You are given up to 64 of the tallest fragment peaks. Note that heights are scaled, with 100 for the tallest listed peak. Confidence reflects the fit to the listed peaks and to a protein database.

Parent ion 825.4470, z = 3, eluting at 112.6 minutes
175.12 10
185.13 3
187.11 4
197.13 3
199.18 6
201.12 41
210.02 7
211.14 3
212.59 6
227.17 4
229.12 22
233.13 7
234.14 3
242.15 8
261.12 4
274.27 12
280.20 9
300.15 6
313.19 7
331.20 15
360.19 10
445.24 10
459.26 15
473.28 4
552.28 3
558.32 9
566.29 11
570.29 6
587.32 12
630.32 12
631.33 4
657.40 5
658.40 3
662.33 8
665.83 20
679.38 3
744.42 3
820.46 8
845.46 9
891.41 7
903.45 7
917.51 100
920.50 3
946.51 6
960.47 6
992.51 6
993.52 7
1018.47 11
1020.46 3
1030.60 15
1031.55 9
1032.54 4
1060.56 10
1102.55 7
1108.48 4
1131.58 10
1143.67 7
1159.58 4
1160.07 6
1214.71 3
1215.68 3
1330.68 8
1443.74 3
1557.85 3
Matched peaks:
- y2, 234.14
- y3, 331.20
- y4, 445.24
- y5, 558.32
- y6, 657.40
- y7, 820.46
- y8, 917.51
- y8^2, 459.26
- y9, 1030.60
- y10, 1143.67
- y11, 1214.71
- b2, 229.12
- b3, 300.15
- b9, 1018.47
- b10, 1131.58
- b10^2, 566.29
- b11^2, 630.32
- b12, 1330.68
- b12^2, 665.83
- b13, 1443.74
- y3-H2O, 313.19
- a2, 201.12
- internal IA, 185.13
- internal LI-CO, 199.18
- internal IP, 211.14
- internal LI, 227.17
- internal PY-CO, 233.13
- internal QL, 242.15
- internal PY, 261.12
- internal PYV, 360.19
- internal IPYV, 473.28
- internal PYVLN, 587.32
Putative IDs:
1. DIAGEFKEQLQALIPYVLNPSK isolated at M+1 (very likely, 90%)
Modified residues: none | Matched intensity: 69% | Bonds covered: 14 of 21 | Protein: Atlastin-3 (ATL3, Q6DD88) | Location: 284-305 | Protein's organism: Homo sapiens | Stretches of unproven order: D1-I2, G4-Q9, S21-K22

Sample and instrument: The sample comes from Homo sapiens. Conditions of this sample: material: lung tissue; clinical group: lung adenocarcinoma tumor; method: nanoLC-MS/MS, Q Exactive Plus, data-dependent, label-free. Enzyme used for proteolysis: trypsin. How were the ions fragmented? By HCD.